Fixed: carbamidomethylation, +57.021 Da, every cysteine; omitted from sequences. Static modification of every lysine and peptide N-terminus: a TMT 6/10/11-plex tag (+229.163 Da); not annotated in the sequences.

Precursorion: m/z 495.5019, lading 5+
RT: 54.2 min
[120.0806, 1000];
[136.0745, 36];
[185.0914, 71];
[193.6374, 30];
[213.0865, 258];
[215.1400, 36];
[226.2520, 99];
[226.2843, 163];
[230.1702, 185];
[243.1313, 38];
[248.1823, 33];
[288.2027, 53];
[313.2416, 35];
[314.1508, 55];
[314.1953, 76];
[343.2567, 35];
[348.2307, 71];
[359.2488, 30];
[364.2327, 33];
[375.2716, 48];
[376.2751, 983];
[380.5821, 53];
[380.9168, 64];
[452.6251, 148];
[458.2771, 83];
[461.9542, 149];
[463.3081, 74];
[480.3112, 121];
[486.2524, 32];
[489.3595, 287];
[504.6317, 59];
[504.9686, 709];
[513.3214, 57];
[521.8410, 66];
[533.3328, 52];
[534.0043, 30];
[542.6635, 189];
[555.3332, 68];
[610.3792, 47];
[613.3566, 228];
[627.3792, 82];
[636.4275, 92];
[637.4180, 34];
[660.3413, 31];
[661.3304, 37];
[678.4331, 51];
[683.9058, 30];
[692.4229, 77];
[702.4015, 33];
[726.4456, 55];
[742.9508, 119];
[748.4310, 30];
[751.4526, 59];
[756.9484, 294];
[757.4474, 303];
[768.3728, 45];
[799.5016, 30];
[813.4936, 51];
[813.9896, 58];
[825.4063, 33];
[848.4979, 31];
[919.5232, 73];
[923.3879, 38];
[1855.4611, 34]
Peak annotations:
mz,ion
376.28,y1
489.36,y2
636.43,y3
751.45,y4
193.64,b1²⁺
521.84,b5²⁺
348.23,b5³⁺
380.58,b6³⁺
692.42,b8²⁺
461.95,b8³⁺
756.95,b9²⁺
504.97,b9³⁺
813.49,b10²⁺
542.66,b10³⁺
919.52,b12²⁺
613.36,b12³⁺
359.25,y1-NH3
610.38,b7-NH3²⁺
748.43,b9-NH3²⁺
185.09,int. PD-CO
213.09,int. PD
215.14,int. IE-CO
243.13,int. IE
120.08,imm(F)
230.17,tag ion
380.92,b6³⁺+i
757.45,b9²⁺+i
813.99,b10²⁺+i
Candidate sequences:
#1 RGIEKPPFELPDFIK (0.99)
Monoisotopic mass: 2472.4713 Da
Bonds covered: 10 of 14
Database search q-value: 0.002
Precursor neutral mass: 2472.473 Da
Residues whose order the peaks leave open: G2-K5, P7-F8

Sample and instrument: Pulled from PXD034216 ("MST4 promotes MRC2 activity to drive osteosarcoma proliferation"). Species of origin: Homo sapiens. Sample conditions: strain: SaOS-2; material: osteosarcoma cells; tmt mix: MST4 overexpression and empty vector control, three replicates each. Proteins were digested with trypsin. Mass spectrometer: Orbitrap Fusion. Fragmentation method: HCD.